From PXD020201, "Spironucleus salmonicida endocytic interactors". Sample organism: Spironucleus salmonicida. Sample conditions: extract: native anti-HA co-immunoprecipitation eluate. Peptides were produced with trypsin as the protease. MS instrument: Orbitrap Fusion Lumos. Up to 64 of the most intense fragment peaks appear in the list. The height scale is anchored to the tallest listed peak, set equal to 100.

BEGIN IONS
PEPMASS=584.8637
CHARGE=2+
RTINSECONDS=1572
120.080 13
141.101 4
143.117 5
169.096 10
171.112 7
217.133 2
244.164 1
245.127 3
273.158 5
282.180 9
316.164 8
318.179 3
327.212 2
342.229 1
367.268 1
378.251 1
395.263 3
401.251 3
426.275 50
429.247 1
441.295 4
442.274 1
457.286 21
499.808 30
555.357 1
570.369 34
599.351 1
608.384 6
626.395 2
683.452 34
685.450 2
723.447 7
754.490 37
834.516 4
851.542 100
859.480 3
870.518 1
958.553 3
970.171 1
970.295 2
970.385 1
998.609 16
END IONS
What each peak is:
y2: 244.164
y4: 457.286
y5: 570.369
y6: 683.452
y6²⁺: 342.229
y7: 754.490
y8: 851.542
y8²⁺: 426.275
y9: 998.609
y9²⁺: 499.808
b2: 171.112
b3: 318.179
b6: 599.351
y8-NH3: 834.516
a2: 143.117
internal-PA-CO: 141.101
internal-PA: 169.096
internal-FP-CO: 217.133
internal-FP: 245.127
internal-PAI: 282.180
internal-FPA: 316.164
internal-IGR: 327.212
internal-PAII: 395.263
internal-FPAI: 429.247
internal-PAIIGR: 608.384
immonium F: 120.080
Proposed peptide: AVFPAIIGRPK
Posterior probability: 0.99
Close rivals: none found
Elemental formula: C56H93N15O12
Calculated monoisotopic mass: 1167.7128 Da
Precursor error: +0.0 ppm
Explained intensity: 91%
Residues the ladder does not order: A1-V2, G8-R9, P10-K11